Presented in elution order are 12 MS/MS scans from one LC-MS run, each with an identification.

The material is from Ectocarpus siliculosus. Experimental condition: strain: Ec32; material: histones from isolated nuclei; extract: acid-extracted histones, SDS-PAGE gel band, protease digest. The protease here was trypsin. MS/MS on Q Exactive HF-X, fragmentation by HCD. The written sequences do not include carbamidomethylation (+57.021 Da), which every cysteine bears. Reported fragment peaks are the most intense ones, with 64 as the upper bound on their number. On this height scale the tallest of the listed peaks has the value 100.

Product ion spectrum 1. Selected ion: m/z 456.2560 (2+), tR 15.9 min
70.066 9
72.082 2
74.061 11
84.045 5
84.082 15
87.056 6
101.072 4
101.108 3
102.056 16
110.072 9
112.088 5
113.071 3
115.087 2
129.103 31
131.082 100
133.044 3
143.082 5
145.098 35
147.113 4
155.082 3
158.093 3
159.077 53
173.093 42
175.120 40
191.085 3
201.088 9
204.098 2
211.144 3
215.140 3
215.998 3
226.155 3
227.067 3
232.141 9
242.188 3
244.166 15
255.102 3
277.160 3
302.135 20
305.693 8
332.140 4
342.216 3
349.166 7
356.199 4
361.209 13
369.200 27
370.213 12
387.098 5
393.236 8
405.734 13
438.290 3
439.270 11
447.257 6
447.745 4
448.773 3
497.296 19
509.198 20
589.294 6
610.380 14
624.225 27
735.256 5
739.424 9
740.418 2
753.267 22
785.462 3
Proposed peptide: TAELKHGR (firm)
Modified residues: none | Chemical formula: C38H66N14O12 | Intensity explained: 45% | Source protein: Light harvesting complex protein (LHCP28, D7FPU7) | Stretches of unproven order: none
Fragment ions:
70.066 9 unknown
72.082 2 unknown
74.061 11 a1
84.045 5 E-H2O immonium
84.082 15 K-NH3 immonium
87.056 6 unknown
101.072 4 unknown
101.108 3 K immonium
102.056 16 E immonium
110.072 9 H immonium
112.088 5 R-NH3 immonium
113.071 3 unknown
115.087 2 unknown
129.103 31 unknown
131.082 100 unknown
133.044 3 unknown
143.082 5 unknown
145.098 35 a2
147.113 4 unknown
155.082 3 b2-H2O
158.093 3 y1-NH3
159.077 53 unknown
173.093 42 b2
175.120 40 y1
191.085 3 unknown
201.088 9 unknown
204.098 2 unknown
211.144 3 unknown
215.140 3 unknown
215.998 3 unknown
226.155 3 unknown
227.067 3 unknown
232.141 9 y2
242.188 3 unknown
244.166 15 unknown
255.102 3 unknown
277.160 3 unknown
302.135 20 b3
305.693 8 y5++
332.140 4 unknown
342.216 3 unknown
349.166 7 unknown
356.199 4 unknown
361.209 13 y6-H2O++
369.200 27 y3
370.213 12 y6++
387.098 5 unknown
393.236 8 unknown
405.734 13 y7++
438.290 3 unknown
439.270 11 unknown
447.257 6 p-H2O++
447.745 4 p-NH3++
448.773 3 unknown
497.296 19 y4
509.198 20 unknown
589.294 6 unknown
610.380 14 y5
624.225 27 unknown
735.256 5 unknown
739.424 9 y6
740.418 2 unknown
753.267 22 unknown
785.462 3 unknown

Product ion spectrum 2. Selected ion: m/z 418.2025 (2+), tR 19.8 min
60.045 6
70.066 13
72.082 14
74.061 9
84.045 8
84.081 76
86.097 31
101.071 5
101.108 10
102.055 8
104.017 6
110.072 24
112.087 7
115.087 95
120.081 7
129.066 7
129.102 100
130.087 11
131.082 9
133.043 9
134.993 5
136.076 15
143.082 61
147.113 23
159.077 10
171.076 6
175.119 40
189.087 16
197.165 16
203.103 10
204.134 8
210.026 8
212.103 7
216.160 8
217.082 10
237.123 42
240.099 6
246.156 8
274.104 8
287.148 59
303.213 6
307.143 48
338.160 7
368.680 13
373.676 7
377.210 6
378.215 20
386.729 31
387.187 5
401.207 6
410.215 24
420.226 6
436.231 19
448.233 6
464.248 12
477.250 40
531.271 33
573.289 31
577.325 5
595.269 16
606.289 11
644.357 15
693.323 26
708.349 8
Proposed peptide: AASEGLCK (firm)
Modified residues: only the fixed ones | Chemical formula: C33H58N10O13S | Intensity explained: 49% | Source protein: Heat shock protein 90 (HSP2, D7FJU9) | Stretches of unproven order: none
Fragment ions:
60.045 6 S immonium
70.066 13 unknown
72.082 14 unknown
74.061 9 unknown
84.045 8 E-H2O immonium
84.081 76 K-NH3 immonium
86.097 31 L/I immonium
101.071 5 unknown
101.108 10 K immonium
102.055 8 E immonium
104.017 6 unknown
110.072 24 unknown
112.087 7 unknown
115.087 95 a2
120.081 7 unknown
129.066 7 unknown
129.102 100 y1-H2O
130.087 11 y1-NH3
131.082 9 unknown
133.043 9 C(cam) immonium
134.993 5 unknown
136.076 15 unknown
143.082 61 b2
147.113 23 y1
159.077 10 unknown
171.076 6 unknown
175.119 40 unknown
189.087 16 unknown
197.165 16 unknown
203.103 10 unknown
204.134 8 unknown
210.026 8 unknown
212.103 7 b3-H2O
216.160 8 unknown
217.082 10 unknown
237.123 42 unknown
240.099 6 unknown
246.156 8 unknown
274.104 8 int SEG
287.148 59 unknown
303.213 6 unknown
307.143 48 y2
338.160 7 y6-H2O++
368.680 13 unknown
373.676 7 y7-H2O++
377.210 6 unknown
378.215 20 unknown
386.729 31 unknown
387.187 5 int SEGL
401.207 6 unknown
410.215 24 unknown
420.226 6 y3
436.231 19 unknown
448.233 6 unknown
464.248 12 unknown
477.250 40 y4
531.271 33 unknown
573.289 31 unknown
577.325 5 unknown
595.269 16 unknown
606.289 11 y5
644.357 15 unknown
693.323 26 y6
708.349 8 unknown

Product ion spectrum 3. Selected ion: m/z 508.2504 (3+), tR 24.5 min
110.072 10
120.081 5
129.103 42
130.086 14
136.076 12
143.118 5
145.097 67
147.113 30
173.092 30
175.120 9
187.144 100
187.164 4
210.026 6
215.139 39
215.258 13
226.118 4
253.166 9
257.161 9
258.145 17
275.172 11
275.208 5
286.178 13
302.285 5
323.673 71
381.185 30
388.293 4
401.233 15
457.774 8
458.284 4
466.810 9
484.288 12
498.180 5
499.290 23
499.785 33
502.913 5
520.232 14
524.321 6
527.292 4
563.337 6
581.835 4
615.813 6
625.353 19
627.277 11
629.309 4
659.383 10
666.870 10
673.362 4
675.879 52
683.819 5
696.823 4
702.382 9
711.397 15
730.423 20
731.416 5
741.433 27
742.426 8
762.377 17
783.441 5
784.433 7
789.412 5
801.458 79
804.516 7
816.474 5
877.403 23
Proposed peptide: IRVDYDDGGSGRGR (good)
Modified residues: none | Chemical formula: C61H99N23O23 | Intensity explained: 20% | Source protein: Similar to arginine/serine-rich splicing factor 7 (Esi_0638_0002, D7G5E4) | Stretches of unproven order: I1-R2, V3-D4, Y5-D6, G8-G13
Fragment ions:
110.072 10 unknown
120.081 5 unknown
129.103 42 unknown
130.086 14 unknown
136.076 12 Y immonium
143.118 5 unknown
145.097 67 unknown
147.113 30 unknown
173.092 30 unknown
175.120 9 y1
187.144 100 unknown
187.164 4 unknown
210.026 6 unknown
215.139 39 unknown
215.258 13 unknown
226.118 4 unknown
253.166 9 b2-NH3
257.161 9 unknown
258.145 17 unknown
275.172 11 unknown
275.208 5 unknown
286.178 13 unknown
302.285 5 unknown
323.673 71 y7++
381.185 30 y8++
388.293 4 unknown
401.233 15 unknown
457.774 8 unknown
458.284 4 unknown
466.810 9 unknown
484.288 12 b4
498.180 5 unknown
499.290 23 unknown
499.785 33 unknown
502.913 5 unknown
520.232 14 y10++
524.321 6 unknown
527.292 4 unknown
563.337 6 unknown
581.835 4 unknown
615.813 6 unknown
625.353 19 unknown
627.277 11 y12++
629.309 4 y7-NH3
659.383 10 unknown
666.870 10 unknown
673.362 4 unknown
675.879 52 unknown
683.819 5 unknown
696.823 4 y13-NH3++
702.382 9 unknown
711.397 15 unknown
730.423 20 unknown
731.416 5 unknown
741.433 27 unknown
742.426 8 unknown
762.377 17 b6
783.441 5 unknown
784.433 7 unknown
789.412 5 unknown
801.458 79 unknown
804.516 7 unknown
816.474 5 unknown
877.403 23 b7

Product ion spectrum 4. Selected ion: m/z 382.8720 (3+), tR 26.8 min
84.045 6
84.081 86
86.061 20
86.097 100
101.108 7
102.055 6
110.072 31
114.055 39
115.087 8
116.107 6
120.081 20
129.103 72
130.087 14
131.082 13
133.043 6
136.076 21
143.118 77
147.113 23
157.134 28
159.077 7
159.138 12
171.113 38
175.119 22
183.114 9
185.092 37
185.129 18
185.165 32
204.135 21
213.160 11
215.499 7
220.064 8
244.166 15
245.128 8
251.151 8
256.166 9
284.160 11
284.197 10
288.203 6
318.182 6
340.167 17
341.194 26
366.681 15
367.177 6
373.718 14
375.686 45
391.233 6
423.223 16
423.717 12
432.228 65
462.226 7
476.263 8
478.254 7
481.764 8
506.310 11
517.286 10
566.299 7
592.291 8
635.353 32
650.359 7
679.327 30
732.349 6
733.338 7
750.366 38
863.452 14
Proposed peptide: (ac)-AAVLASNHHGK (firm)
Modified residues: acetylation on the N-terminus | Chemical formula: C49H79N17O15 | Intensity explained: 79% | Source protein: Uricase (Esi_0384_0022, D8LM50) | Stretches of unproven order: none
Fragment ions:
84.045 6 unknown
84.081 86 K-NH3 immonium
86.061 20 a1
86.097 100 L/I immonium
101.108 7 K immonium
102.055 6 unknown
110.072 31 H immonium
114.055 39 b1
115.087 8 unknown
116.107 6 unknown
120.081 20 unknown
129.103 72 y1-H2O
130.087 14 y1-NH3
131.082 13 int AS-CO
133.043 6 unknown
136.076 21 unknown
143.118 77 int AV-CO
147.113 23 y1
157.134 28 int LA-CO
159.077 7 int AS
159.138 12 unknown
171.113 38 int AV
175.119 22 unknown
183.114 9 unknown
185.092 37 b2
185.129 18 int LA
185.165 32 int VL-CO
204.135 21 y2
213.160 11 int VL
215.499 7 unknown
220.064 8 unknown
244.166 15 unknown
245.128 8 unknown
251.151 8 unknown
256.166 9 a3
284.160 11 b3
284.197 10 int AVL
288.203 6 unknown
318.182 6 unknown
340.167 17 y6++
341.194 26 y3
366.681 15 y7-H2O++
367.177 6 y7-NH3++
373.718 14 unknown
375.686 45 y7++
391.233 6 unknown
423.223 16 y8-H2O++
423.717 12 y8-NH3++
432.228 65 y8++
462.226 7 unknown
476.263 8 unknown
478.254 7 y4
481.764 8 y9++
506.310 11 unknown
517.286 10 y10++
566.299 7 unknown
592.291 8 y5
635.353 32 unknown
650.359 7 unknown
679.327 30 y6
732.349 6 y7-H2O
733.338 7 y7-NH3
750.366 38 y7
863.452 14 y8

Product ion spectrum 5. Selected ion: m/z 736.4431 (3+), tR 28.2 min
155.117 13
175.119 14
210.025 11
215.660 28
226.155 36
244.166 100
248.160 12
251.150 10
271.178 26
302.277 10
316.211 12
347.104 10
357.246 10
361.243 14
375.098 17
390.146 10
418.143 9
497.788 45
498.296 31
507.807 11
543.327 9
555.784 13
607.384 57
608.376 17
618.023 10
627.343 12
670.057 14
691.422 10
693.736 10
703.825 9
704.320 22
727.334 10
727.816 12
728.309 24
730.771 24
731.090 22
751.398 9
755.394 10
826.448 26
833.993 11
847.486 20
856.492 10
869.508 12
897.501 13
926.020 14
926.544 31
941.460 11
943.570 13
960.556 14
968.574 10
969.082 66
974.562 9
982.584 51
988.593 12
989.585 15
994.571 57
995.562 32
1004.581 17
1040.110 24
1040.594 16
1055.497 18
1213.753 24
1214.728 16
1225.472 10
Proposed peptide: KAAPKPRPAAPKPAGNIANLPK (firm)
Modified residues: none | Chemical formula: C100H171N31O25 | Intensity explained: 48% | Source protein: Uncharacterized protein (Esi_0042_0127, D7G0T4) | Stretches of unproven order: P4-K5, P6-A10, G15-N19, P21-K22
Fragment ions:
155.117 13 unknown
175.119 14 unknown
210.025 11 unknown
215.660 28 unknown
226.155 36 y2-H2O
244.166 100 y2
248.160 12 unknown
251.150 10 unknown
271.178 26 b3
302.277 10 unknown
316.211 12 unknown
347.104 10 unknown
357.246 10 y3
361.243 14 unknown
375.098 17 unknown
390.146 10 unknown
418.143 9 unknown
497.788 45 y10++
498.296 31 unknown
507.807 11 unknown
543.327 9 b11++
555.784 13 unknown
607.384 57 b12++
608.376 17 unknown
618.023 10 unknown
627.343 12 unknown
670.057 14 unknown
691.422 10 b14++
693.736 10 unknown
703.825 9 unknown
704.320 22 unknown
727.334 10 unknown
727.816 12 unknown
728.309 24 unknown
730.771 24 p-NH3+++
731.090 22 unknown
751.398 9 unknown
755.394 10 unknown
826.448 26 unknown
833.993 11 unknown
847.486 20 unknown
856.492 10 y17++
869.508 12 unknown
897.501 13 y9
926.020 14 unknown
926.544 31 unknown
941.460 11 unknown
943.570 13 unknown
960.556 14 y19-NH3++
968.574 10 unknown
969.082 66 y19++
974.562 9 unknown
982.584 51 b20++
988.593 12 b10
989.585 15 unknown
994.571 57 y10
995.562 32 unknown
1004.581 17 y20++
1040.110 24 y21++
1040.594 16 unknown
1055.497 18 unknown
1213.753 24 b12
1214.728 16 unknown
1225.472 10 unknown

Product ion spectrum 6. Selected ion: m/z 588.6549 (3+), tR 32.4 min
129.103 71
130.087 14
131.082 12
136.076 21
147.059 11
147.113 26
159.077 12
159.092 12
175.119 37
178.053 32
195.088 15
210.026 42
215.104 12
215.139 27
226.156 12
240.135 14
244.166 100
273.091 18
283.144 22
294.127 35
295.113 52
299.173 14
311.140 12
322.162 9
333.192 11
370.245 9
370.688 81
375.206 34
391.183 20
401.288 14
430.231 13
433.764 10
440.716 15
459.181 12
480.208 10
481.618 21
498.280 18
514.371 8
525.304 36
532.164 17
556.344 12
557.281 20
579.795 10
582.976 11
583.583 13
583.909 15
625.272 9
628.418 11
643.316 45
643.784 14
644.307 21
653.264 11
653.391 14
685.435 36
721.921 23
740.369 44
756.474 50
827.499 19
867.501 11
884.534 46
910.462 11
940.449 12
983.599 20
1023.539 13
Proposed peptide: CFHGHK(me)VQAGNILIR (firm)
Modified residues: methylation on K6 | Chemical formula: C78H126N26O19S | Intensity explained: 19% | Source protein: Large ribosomal subunit protein bL27c (rpl27, D1J768) | Stretches of unproven order: C1-K6
Fragment ions:
129.103 71 unknown
130.087 14 unknown
131.082 12 unknown
136.076 21 unknown
147.059 11 unknown
147.113 26 unknown
159.077 12 unknown
159.092 12 unknown
175.119 37 y1
178.053 32 unknown
195.088 15 unknown
210.026 42 unknown
215.104 12 unknown
215.139 27 unknown
226.156 12 unknown
240.135 14 unknown
244.166 100 unknown
273.091 18 unknown
283.144 22 unknown
294.127 35 unknown
295.113 52 unknown
299.173 14 unknown
311.140 12 unknown
322.162 9 unknown
333.192 11 unknown
370.245 9 unknown
370.688 81 unknown
375.206 34 unknown
391.183 20 b6++
401.288 14 y3
430.231 13 unknown
433.764 10 unknown
440.716 15 b7++
459.181 12 unknown
480.208 10 unknown
481.618 21 unknown
498.280 18 unknown
514.371 8 y4
525.304 36 unknown
532.164 17 unknown
556.344 12 unknown
557.281 20 unknown
579.795 10 unknown
582.976 11 p-NH3+++
583.583 13 unknown
583.909 15 unknown
625.272 9 unknown
628.418 11 y5
643.316 45 unknown
643.784 14 unknown
644.307 21 unknown
653.264 11 unknown
653.391 14 unknown
685.435 36 y6
721.921 23 unknown
740.369 44 unknown
756.474 50 y7
827.499 19 unknown
867.501 11 y8-NH3
884.534 46 y8
910.462 11 unknown
940.449 12 unknown
983.599 20 y9
1023.539 13 unknown

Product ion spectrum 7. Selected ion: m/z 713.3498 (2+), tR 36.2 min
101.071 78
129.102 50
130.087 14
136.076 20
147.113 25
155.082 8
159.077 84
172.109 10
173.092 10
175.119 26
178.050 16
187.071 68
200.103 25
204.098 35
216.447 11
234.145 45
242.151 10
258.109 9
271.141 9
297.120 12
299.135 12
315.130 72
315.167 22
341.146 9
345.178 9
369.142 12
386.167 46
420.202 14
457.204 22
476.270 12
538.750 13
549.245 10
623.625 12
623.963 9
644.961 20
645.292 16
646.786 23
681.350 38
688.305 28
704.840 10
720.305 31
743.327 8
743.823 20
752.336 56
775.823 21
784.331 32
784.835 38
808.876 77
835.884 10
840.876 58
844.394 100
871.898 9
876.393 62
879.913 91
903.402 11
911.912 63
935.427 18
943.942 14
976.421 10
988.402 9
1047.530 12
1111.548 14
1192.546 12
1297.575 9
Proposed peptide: KGEPIM(ox)YDIESK (good)
Modified residues: oxidation on M6 | Chemical formula: C62H100N14O22S | Intensity explained: 16% | Source protein: Serine hydroxymethyltransferase (SHMT2, D8LUA3) | Stretches of unproven order: K1-E3, P4-D8, I9-E10
Fragment ions:
101.071 78 unknown
129.102 50 y1-H2O
130.087 14 y1-NH3
136.076 20 Y immonium
147.113 25 y1
155.082 8 unknown
159.077 84 unknown
172.109 10 unknown
173.092 10 unknown
175.119 26 unknown
178.050 16 unknown
187.071 68 unknown
200.103 25 unknown
204.098 35 unknown
216.447 11 unknown
234.145 45 y2
242.151 10 unknown
258.109 9 unknown
271.141 9 unknown
297.120 12 unknown
299.135 12 unknown
315.130 72 unknown
315.167 22 b3
341.146 9 unknown
345.178 9 y3-H2O
369.142 12 unknown
386.167 46 unknown
420.202 14 unknown
457.204 22 unknown
476.270 12 y4
538.750 13 unknown
549.245 10 unknown
623.625 12 unknown
623.963 9 unknown
644.961 20 unknown
645.292 16 unknown
646.786 23 unknown
681.350 38 p-CH4SO++
688.305 28 unknown
704.840 10 p-NH3++
720.305 31 unknown
743.327 8 unknown
743.823 20 unknown
752.336 56 unknown
775.823 21 unknown
784.331 32 unknown
784.835 38 unknown
808.876 77 unknown
835.884 10 unknown
840.876 58 unknown
844.394 100 unknown
871.898 9 unknown
876.393 62 unknown
879.913 91 unknown
903.402 11 unknown
911.912 63 unknown
935.427 18 unknown
943.942 14 unknown
976.421 10 unknown
988.402 9 unknown
1047.530 12 y9-CH4SO
1111.548 14 y9
1192.546 12 b10
1297.575 9 unknown

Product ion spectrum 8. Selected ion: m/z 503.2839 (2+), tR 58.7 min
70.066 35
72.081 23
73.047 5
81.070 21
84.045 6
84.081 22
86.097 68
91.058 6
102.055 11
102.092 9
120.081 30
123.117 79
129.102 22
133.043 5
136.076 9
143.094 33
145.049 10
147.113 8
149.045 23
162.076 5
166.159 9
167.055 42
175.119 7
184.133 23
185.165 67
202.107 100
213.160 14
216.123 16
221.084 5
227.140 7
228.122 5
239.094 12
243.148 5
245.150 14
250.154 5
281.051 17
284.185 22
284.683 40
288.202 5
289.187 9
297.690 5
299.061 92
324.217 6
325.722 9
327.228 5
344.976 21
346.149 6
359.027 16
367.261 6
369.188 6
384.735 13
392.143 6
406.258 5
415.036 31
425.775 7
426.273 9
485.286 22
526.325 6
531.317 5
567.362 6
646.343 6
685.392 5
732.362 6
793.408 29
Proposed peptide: VIFDELAAK (firm)
Modified residues: none | Chemical formula: C47H76N10O14 | Intensity explained: 28% | Source protein: 6-pyruvoyltetrahydropterin synthase (Esi_0196_0046, D8LHK0) | Stretches of unproven order: V1-I2, E5-L6
Fragment ions:
70.066 35 unknown
72.081 23 V immonium
73.047 5 unknown
81.070 21 unknown
84.045 6 E-H2O immonium
84.081 22 K-NH3 immonium
86.097 68 L/I immonium
91.058 6 unknown
102.055 11 E immonium
102.092 9 unknown
120.081 30 F immonium
123.117 79 unknown
129.102 22 y1-H2O
133.043 5 unknown
136.076 9 unknown
143.094 33 unknown
145.049 10 unknown
147.113 8 y1
149.045 23 unknown
162.076 5 unknown
166.159 9 unknown
167.055 42 unknown
175.119 7 unknown
184.133 23 unknown
185.165 67 a2
202.107 100 unknown
213.160 14 b2
216.123 16 unknown
221.084 5 unknown
227.140 7 unknown
228.122 5 unknown
239.094 12 unknown
243.148 5 unknown
245.150 14 unknown
250.154 5 unknown
281.051 17 unknown
284.185 22 unknown
284.683 40 unknown
288.202 5 unknown
289.187 9 y3
297.690 5 unknown
299.061 92 unknown
324.217 6 unknown
325.722 9 unknown
327.228 5 unknown
344.976 21 unknown
346.149 6 unknown
359.027 16 unknown
367.261 6 unknown
369.188 6 unknown
384.735 13 unknown
392.143 6 int FDE
406.258 5 unknown
415.036 31 unknown
425.775 7 unknown
426.273 9 unknown
485.286 22 unknown
526.325 6 unknown
531.317 5 y5
567.362 6 unknown
646.343 6 y6
685.392 5 unknown
732.362 6 unknown
793.408 29 y7

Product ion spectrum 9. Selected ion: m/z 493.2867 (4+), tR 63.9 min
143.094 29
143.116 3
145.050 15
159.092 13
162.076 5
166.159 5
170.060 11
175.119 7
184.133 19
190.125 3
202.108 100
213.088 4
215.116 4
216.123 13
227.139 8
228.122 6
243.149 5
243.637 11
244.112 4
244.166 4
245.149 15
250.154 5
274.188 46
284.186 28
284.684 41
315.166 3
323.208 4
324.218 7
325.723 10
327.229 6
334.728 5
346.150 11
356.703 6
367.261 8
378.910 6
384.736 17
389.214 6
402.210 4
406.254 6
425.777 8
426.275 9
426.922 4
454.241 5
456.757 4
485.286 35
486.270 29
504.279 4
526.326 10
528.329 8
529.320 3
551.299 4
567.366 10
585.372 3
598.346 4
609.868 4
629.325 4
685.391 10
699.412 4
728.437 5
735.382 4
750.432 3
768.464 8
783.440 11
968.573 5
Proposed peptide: WGVKPPSPPKLPSIPDVR (good)
Modified residues: none | Chemical formula: C93H148N24O23 | Intensity explained: 23% | Source protein: Uncharacterized protein (Esi_0075_0022, D7G6H7) | Stretches of unproven order: W1-G2, V3-K4, P5-S7, P8-L11, P12-I14
Fragment ions:
143.094 29 unknown
143.116 3 unknown
145.050 15 unknown
159.092 13 W immonium
162.076 5 unknown
166.159 5 unknown
170.060 11 unknown
175.119 7 y1
184.133 19 unknown
190.125 3 unknown
202.108 100 unknown
213.088 4 unknown
215.116 4 unknown
216.123 13 unknown
227.139 8 unknown
228.122 6 unknown
243.149 5 unknown
243.637 11 y4++
244.112 4 b2
244.166 4 unknown
245.149 15 unknown
250.154 5 unknown
274.188 46 y2
284.186 28 unknown
284.684 41 unknown
315.166 3 unknown
323.208 4 int KPP
324.218 7 unknown
325.723 10 unknown
327.229 6 unknown
334.728 5 unknown
346.150 11 unknown
356.703 6 unknown
367.261 8 unknown
378.910 6 unknown
384.736 17 unknown
389.214 6 y3
402.210 4 unknown
406.254 6 unknown
425.777 8 unknown
426.275 9 int KLPS
426.922 4 unknown
454.241 5 b4-NH3
456.757 4 unknown
485.286 35 unknown
486.270 29 y4
504.279 4 unknown
526.326 10 unknown
528.329 8 unknown
529.320 3 unknown
551.299 4 b5-NH3
567.366 10 unknown
585.372 3 unknown
598.346 4 unknown
609.868 4 y11++
629.325 4 unknown
685.391 10 unknown
699.412 4 unknown
728.437 5 unknown
735.382 4 b7-NH3
750.432 3 y14++
768.464 8 unknown
783.440 11 y7
968.573 5 unknown

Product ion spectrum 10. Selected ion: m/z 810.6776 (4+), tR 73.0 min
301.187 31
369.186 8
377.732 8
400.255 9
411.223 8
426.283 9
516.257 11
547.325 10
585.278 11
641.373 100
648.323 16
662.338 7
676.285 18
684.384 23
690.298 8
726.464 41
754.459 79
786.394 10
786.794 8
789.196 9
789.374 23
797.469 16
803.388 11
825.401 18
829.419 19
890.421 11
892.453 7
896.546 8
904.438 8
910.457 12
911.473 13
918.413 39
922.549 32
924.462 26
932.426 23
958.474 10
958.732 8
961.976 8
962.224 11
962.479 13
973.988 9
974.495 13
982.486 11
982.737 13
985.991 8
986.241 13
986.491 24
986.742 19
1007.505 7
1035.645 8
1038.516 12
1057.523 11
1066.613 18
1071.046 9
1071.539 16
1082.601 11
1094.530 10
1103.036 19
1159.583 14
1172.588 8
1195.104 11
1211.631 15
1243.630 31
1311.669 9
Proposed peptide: RIGVTNIPAIEEVNM(ox)FKNDGEVIHFVGPK (firm)
Modified residues: oxidation on M15 | Chemical formula: C145H231N39O43S | Intensity explained: 59% | Source protein: Nascent polypeptide-associated complex subunit beta (Esi_0063_0123, D7G5C4) | Stretches of unproven order: R1-V4, T5-N6, N14-K17, N18-D19, G20-E21, G27-K29
Fragment ions:
301.187 31 y3
369.186 8 unknown
377.732 8 b7++
400.255 9 y4
411.223 8 int PAIE
426.283 9 b4
516.257 11 unknown
547.325 10 y5
585.278 11 unknown
641.373 100 b6
648.323 16 unknown
662.338 7 unknown
676.285 18 unknown
684.384 23 y6
690.298 8 unknown
726.464 41 a7
754.459 79 b7
786.394 10 unknown
786.794 8 unknown
789.196 9 unknown
789.374 23 unknown
797.469 16 y7
803.388 11 unknown
825.401 18 unknown
829.419 19 y22+++
890.421 11 unknown
892.453 7 b16-NH3++
896.546 8 y8
904.438 8 unknown
910.457 12 unknown
911.473 13 unknown
918.413 39 unknown
922.549 32 b9
924.462 26 y16++
932.426 23 unknown
958.474 10 unknown
958.732 8 unknown
961.976 8 unknown
962.224 11 unknown
962.479 13 unknown
973.988 9 y17++
974.495 13 y17++ isotope
982.486 11 unknown
982.737 13 unknown
985.991 8 unknown
986.241 13 unknown
986.491 24 unknown
986.742 19 unknown
1007.505 7 unknown
1035.645 8 b10
1038.516 12 y18++
1057.523 11 unknown
1066.613 18 unknown
1071.046 9 b19-NH3++
1071.539 16 b19-NH3++ isotope
1082.601 11 y10
1094.530 10 y19-NH3++
1103.036 19 y19++
1159.583 14 y20++
1172.588 8 b21++
1195.104 11 y21++
1211.631 15 y22-CH4SO++
1243.630 31 y22++
1311.669 9 y12

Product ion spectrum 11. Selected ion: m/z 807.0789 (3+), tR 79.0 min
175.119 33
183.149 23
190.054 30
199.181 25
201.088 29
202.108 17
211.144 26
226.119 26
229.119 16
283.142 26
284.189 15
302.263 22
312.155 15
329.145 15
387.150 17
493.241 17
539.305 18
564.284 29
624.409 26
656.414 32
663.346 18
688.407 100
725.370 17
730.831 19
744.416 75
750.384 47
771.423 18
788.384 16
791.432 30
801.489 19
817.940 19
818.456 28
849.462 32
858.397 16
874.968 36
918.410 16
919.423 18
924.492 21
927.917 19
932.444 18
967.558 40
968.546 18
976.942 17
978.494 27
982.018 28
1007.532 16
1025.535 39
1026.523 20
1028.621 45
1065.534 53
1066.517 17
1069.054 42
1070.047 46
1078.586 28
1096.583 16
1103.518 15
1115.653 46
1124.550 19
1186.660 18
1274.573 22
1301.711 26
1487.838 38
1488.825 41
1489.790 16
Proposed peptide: GPQSSDVNFPQAIASVREEFIK (good)
Modified residues: none | Chemical formula: C107H167N29O35 | Intensity explained: 23% | Source protein: Coatomer subunit zeta (CPC4, D7G402) | Stretches of unproven order: G1-Q3, P10-I13, S15-K22
Fragment ions:
175.119 33 unknown
183.149 23 unknown
190.054 30 unknown
199.181 25 unknown
201.088 29 unknown
202.108 17 unknown
211.144 26 unknown
226.119 26 unknown
229.119 16 unknown
283.142 26 b3
284.189 15 unknown
302.263 22 unknown
312.155 15 unknown
329.145 15 int DVN
387.150 17 unknown
493.241 17 unknown
539.305 18 unknown
564.284 29 unknown
624.409 26 unknown
656.414 32 unknown
663.346 18 unknown
688.407 100 unknown
725.370 17 unknown
730.831 19 unknown
744.416 75 y13++
750.384 47 unknown
771.423 18 unknown
788.384 16 unknown
791.432 30 unknown
801.489 19 unknown
817.940 19 y14++
818.456 28 unknown
849.462 32 unknown
858.397 16 unknown
874.968 36 y15++
918.410 16 unknown
919.423 18 unknown
924.492 21 y16++
927.917 19 unknown
932.444 18 unknown
967.558 40 unknown
968.546 18 unknown
976.942 17 unknown
978.494 27 unknown
982.018 28 y17++
1007.532 16 y8
1025.535 39 y18++
1026.523 20 unknown
1028.621 45 unknown
1065.534 53 unknown
1066.517 17 unknown
1069.054 42 y19++
1070.047 46 unknown
1078.586 28 y9
1096.583 16 unknown
1103.518 15 unknown
1115.653 46 unknown
1124.550 19 y20-NH3++
1186.660 18 unknown
1274.573 22 unknown
1301.711 26 unknown
1487.838 38 y13
1488.825 41 unknown
1489.790 16 unknown
Probable second peptide in the scan: IIGATIVGAGAGDM(ox)ISEVSVAMQSK (3+), giving y4 493.241, y5 564.284, y6 663.346, y7 750.384, y9 978.494

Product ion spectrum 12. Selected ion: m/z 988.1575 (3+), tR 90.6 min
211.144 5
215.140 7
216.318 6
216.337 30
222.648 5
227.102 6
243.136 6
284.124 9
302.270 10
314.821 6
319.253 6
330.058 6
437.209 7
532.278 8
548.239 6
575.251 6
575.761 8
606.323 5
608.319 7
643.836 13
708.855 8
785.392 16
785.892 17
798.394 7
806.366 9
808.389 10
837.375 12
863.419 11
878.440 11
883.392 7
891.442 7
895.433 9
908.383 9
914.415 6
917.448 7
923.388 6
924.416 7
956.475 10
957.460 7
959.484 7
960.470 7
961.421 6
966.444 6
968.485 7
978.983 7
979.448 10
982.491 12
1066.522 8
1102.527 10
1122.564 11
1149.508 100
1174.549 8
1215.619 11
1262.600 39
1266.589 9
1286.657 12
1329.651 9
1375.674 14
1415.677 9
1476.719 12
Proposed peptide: GEFDVKEPSLLAEATIIPEDFEGEAGAK (good)
Modified residues: none | Chemical formula: C132H204N30O47 | Intensity explained: 48% | Source protein: Uncharacterized protein (Esi_0293_0017, D8LKD4) | Stretches of unproven order: G1-V5, K6-L10, E13-A14, P18-D20, F21-E22, G23-K28
Fragment ions:
211.144 5 int IP
215.140 7 int TI
216.318 6 unknown
216.337 30 unknown
222.648 5 unknown
227.102 6 int EP
243.136 6 unknown
284.124 9 unknown
302.270 10 unknown
314.821 6 unknown
319.253 6 unknown
330.058 6 unknown
437.209 7 unknown
532.278 8 y6
548.239 6 b5
575.251 6 y11++
575.761 8 unknown
606.323 5 unknown
608.319 7 b11++
643.836 13 b12++
708.855 8 unknown
785.392 16 b15-H2O++
785.892 17 b15-NH3++
798.394 7 unknown
806.366 9 unknown
808.389 10 y8
837.375 12 unknown
863.419 11 unknown
878.440 11 unknown
883.392 7 unknown
891.442 7 unknown
895.433 9 unknown
908.383 9 unknown
914.415 6 unknown
917.448 7 unknown
923.388 6 unknown
924.416 7 unknown
956.475 10 unknown
957.460 7 unknown
959.484 7 unknown
960.470 7 unknown
961.421 6 unknown
966.444 6 unknown
968.485 7 unknown
978.983 7 y19-NH3++
979.448 10 unknown
982.491 12 p-NH3+++
1066.522 8 unknown
1102.527 10 b10
1122.564 11 unknown
1149.508 100 y11
1174.549 8 unknown
1215.619 11 b11
1262.600 39 y12
1266.589 9 unknown
1286.657 12 b12
1329.651 9 unknown
1375.674 14 y13
1415.677 9 unknown
1476.719 12 y14